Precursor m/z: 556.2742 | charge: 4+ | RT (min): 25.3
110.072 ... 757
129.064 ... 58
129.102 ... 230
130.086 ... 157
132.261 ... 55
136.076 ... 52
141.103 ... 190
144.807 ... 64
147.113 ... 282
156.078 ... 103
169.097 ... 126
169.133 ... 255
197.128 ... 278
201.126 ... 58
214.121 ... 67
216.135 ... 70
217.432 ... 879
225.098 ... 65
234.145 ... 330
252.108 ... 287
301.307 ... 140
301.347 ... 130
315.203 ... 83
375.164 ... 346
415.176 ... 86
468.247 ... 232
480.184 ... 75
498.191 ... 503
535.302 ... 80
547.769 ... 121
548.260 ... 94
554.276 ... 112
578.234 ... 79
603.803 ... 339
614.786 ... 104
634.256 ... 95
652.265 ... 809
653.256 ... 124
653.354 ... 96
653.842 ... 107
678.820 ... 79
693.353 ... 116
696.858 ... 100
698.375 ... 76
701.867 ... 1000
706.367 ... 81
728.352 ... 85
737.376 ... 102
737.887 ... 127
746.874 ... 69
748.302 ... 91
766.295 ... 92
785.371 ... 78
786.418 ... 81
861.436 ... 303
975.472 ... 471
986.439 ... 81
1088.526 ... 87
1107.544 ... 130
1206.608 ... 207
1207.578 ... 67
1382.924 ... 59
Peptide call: HSASDPGPAPVVNSSSRSSSPAK, 90%
Calculated monoisotopic mass: 2221.0723 Da; Explained intensity: 61%; Cleavages seen: 10 of 22; Protein match: Transport and Golgi organization protein 1 homolog (Mia3, Q8BI84); Protein positions: 1751-1773; Observed mass: 2221.068 Da; Order not fixed by the main ion series: H1-S2, A3-D5, P6-G7, N13-S20, P21-A22
Interpreted peaks: 701.867 y14++; 652.265 b7; 110.072 imm H; 498.191 b5; 975.472 y10-H2O; 375.164 b8++; 603.803 y12++; 147.113 y1; 197.128 internal PV; 169.133 internal PV-CO; 468.247 y14+++; 129.102 y1-H2O; 1206.608 y12; 141.103 internal PA-CO; 130.086 y1-NH3; 1107.544 y11; 169.097 internal PA; 693.353 y14-NH3++; 554.276 y11++; 737.376 y15++; 653.354 y13++; 634.256 b7-H2O; 315.203 y3; 480.184 b5-H2O; 225.098 b2; 201.126 y2-NH3
Probable second peptide in the scan: HNYYTSISK, 2+, precursor 556.77. Ions: 234.145 y2; 252.108 b2; 415.176 b3; 578.234 b4; 698.375 y6; 861.436 y7

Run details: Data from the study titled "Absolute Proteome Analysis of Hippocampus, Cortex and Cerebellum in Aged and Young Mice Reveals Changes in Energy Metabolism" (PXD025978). Sample origin: Mus musculus. Label-free total protein approach proteomics comparing young (1 month) and aged (22 month) mouse brains. Hippocampus, frontal cortex and cerebellum from five animals per age group were analysed to assess age-related changes in energy metabolism and neurotransmission proteins. Conditions of this sample: strain: C57BL/10J; extract: SDS lysate, MED FASP LysC and trypsin digest. Protease used: trypsin. MS/MS on Q Exactive HF, fragmentation by HCD.